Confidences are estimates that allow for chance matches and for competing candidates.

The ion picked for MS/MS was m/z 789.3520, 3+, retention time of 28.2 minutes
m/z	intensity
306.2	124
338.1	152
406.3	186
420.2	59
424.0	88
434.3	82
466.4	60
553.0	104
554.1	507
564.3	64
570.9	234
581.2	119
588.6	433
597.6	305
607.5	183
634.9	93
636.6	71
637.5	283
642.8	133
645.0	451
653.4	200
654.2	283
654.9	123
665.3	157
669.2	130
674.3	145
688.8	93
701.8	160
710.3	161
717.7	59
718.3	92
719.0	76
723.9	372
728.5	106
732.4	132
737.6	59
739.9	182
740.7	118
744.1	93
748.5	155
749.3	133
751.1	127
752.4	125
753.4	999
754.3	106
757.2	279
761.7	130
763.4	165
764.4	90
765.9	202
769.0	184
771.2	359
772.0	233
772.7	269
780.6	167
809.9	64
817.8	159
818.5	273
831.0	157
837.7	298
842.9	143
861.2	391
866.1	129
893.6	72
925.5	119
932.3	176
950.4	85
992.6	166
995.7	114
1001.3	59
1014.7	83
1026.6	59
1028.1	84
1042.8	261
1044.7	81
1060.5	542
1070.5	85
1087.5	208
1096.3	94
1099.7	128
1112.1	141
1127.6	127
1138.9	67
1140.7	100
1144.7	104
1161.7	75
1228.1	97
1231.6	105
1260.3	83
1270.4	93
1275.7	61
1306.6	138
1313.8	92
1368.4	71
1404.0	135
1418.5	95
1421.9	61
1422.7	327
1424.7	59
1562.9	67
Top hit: (tmtpro)-EAEETQNSLQAEC(triox)DQYR
How sure: tentative
Precursor neutral mass: 2365.034 Da
Peak assignments: 338.1 -> y2 | 406.3 -> a1 | 434.3 -> b1 | 466.4 -> y3 | 564.3 -> y4-17 | 581.2 -> y4 | 588.6 -> b8-18(2+) | 597.6 -> b8(2+) | 645.0 -> b9-18(2+) | 717.7 -> b10(2+) | 732.4 -> y5 | 753.4 -> b11(2+) | 763.4 -> b4 | 764.4 -> b4+i | 817.8 -> b12(2+) | 861.2 -> y6 | 893.6 -> b13(2+) | 932.3 -> y7 | 992.6 -> b6 | 1060.5 -> y8 | 1260.3 -> y10 | 1306.6 -> b9

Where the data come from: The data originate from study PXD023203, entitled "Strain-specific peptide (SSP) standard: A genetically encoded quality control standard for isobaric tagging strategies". The sample is from Mus musculus. A TMTpro 16-plex reference sample built from liver proteomes of eight genetically divergent mouse strains serves as a standard to measure reporter-ion interference, using peptides carrying strain-specific missense variants. The same mixed standard was injected in triplicate with three acquisition methods (high-resolution MS2, SPS-MS3, real-time-search MS3), each with and without FAIMS ion mobility. Mouse liver proteins digested with trypsin, peptides labelled with TMTpro 16-plex, pooled 1:1 across channels, C18 SPE; Orbitrap Eclipse LC-MS with hrMS2, SPS-MS3 or RTS-MS3 acquisition, with or without FAIMS. Sample details: material: liver; mixed channels: liver from 8 mouse strains (129S1/SvImJ, A/J, C57BL/6J, CAST/EiJ, NOD/ShiLtJ, NZO/HlLtJ, PWK/PhJ, WSB/EiJ). Digestion: trypsin. Acquisition details: instrument Orbitrap Eclipse, fragmentation CID. Expect fragment mass errors of up to 0.5 m/z.